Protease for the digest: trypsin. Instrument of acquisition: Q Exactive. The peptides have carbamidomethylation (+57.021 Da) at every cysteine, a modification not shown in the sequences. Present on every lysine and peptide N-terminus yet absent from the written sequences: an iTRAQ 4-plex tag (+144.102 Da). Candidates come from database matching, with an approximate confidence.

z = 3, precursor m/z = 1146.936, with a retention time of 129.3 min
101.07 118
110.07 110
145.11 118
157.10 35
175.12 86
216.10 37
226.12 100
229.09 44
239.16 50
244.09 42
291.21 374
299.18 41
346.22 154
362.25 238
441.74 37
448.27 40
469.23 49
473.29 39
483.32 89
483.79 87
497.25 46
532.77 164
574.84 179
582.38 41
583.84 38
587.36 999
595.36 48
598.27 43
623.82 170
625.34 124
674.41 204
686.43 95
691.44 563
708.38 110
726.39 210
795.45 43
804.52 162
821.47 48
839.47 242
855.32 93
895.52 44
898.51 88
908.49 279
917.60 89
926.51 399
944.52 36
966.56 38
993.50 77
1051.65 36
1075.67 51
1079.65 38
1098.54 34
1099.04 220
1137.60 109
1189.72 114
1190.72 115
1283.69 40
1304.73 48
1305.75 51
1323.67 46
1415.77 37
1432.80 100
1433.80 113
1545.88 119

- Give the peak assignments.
  - 691.44: y4+
- 926.51: b8+
- 291.21: y1+
- 908.49: b8-H2O+
- 839.47: b7+
- 726.39: b6+
- 674.41: y4-NH3+
- 804.52: y5+
- 346.22: y4++
- 625.34: b5+
- 1545.88: y12+
- 101.07: Q immonium
- 145.11: tag ion
- 1190.72: y9+ isotope
- 1189.72: y9+
- 1433.80: y11+ isotope
- 708.38: b6-H2O+
- 1137.60: b10+
- 1432.80: y11+
- 917.60: y6+
- 898.51: a8+
- 1305.75: y10+ isotope
- 1075.67: y8+
- 595.36: y9++
- 1304.73: y10+
- 821.47: b7-H2O+
- 1323.67: b12+
- 229.09: internal-NN
- 244.09: internal-EN
- 299.18: b2+
- 1415.77: y11-NH3+
- 216.10: internal-EN-CO
- 944.52: y15++

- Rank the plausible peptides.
  PGPTQTLSPNGENNNDIIQDNGTIIPFRK
Estimated probability: 0.99

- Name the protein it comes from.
  Microtubule-associated protein RP/EB family member 2 (Mapre2, Q8R001), residues 2 to 30.

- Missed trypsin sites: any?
  The peptide has 1, after R28.

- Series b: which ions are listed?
  b2, b5, b6, b7, b8, b10 and b12.

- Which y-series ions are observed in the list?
  y1, y4, y5, y6, y8, y9, y10, y11, y12 and y15.